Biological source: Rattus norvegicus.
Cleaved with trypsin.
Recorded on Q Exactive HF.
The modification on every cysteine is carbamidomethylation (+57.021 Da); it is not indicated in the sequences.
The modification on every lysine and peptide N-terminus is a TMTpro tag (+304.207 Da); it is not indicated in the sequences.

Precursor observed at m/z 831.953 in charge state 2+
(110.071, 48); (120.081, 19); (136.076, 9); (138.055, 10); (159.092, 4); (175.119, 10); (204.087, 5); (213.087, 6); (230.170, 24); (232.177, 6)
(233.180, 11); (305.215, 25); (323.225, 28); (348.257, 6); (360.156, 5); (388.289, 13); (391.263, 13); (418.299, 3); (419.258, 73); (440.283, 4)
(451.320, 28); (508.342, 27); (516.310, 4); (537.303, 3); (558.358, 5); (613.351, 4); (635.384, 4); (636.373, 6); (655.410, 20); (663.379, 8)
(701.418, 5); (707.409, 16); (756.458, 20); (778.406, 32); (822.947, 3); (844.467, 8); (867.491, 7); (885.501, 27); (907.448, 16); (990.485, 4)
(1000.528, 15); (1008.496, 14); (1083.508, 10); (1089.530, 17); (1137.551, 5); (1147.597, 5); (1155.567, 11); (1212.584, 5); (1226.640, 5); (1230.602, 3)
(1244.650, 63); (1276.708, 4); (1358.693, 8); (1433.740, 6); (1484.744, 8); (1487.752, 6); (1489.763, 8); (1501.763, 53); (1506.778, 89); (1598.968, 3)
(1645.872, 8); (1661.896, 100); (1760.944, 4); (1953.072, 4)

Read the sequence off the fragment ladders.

The precursor has m/z 831.953 and charge 2+, which gives a neutral mass of 1661.891 Da.

y series, reading in from the C-terminus, initial value water plus a proton (19.018):
y1 451.320: +432.302 = K(+304.21)
y2 508.342: +57.022 = G
y3 655.410: +147.068 = F
y4 756.458: +101.048 = T
y5 885.501: +129.043 = E
y6 1000.528: +115.027 = D
y7 1147.597: +147.069 = F
y8 1244.650: +97.053 = P
Step from the last y ion to MH+: 418.25 = N with the terminal +304.21

b series, N-terminal end first, starting from the mass of a proton (1.007):
b1 419.258: +418.251 = N with the terminal +304.21
b2 516.310: +97.052 = P
b3 663.379: +147.069 = F
b4 778.406: +115.027 = D
b5 907.448: +129.042 = E
b6 1008.496: +101.048 = T
b7 1155.567: +147.071 = F
b8 1212.584: +57.017 = G
Interval from the last b ion to the full peptide (MH+ less H2O): 432.30 = K(+304.21)

Record: peptide NPFDETFGK, matched; mass 1661.891 Da, calculated.

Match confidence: confident, 99%
Explained peaks: 451.320 = y1+, 508.342 = y2+, 655.410 = y3+, 756.458 = y4+, 885.501 = y5+, 1000.528 = y6+, 1147.597 = y7+, 1244.650 = y8+, 419.258 = b1+, 516.310 = b2+, 663.379 = b3+, 778.406 = b4+, 907.448 = b5+, 1008.496 = b6+, 1155.567 = b7+, 1212.584 = b8+, 867.491 = y5-H2O+, 1226.640 = y8-H2O+, 990.485 = b6-H2O+, 1137.551 = b7-H2O+, 391.263 = a1+, 635.384 = a3+, 822.947 = precursor-H2O++, 360.156 = int PFD, 120.081 = immonium F, 305.215 = whole tag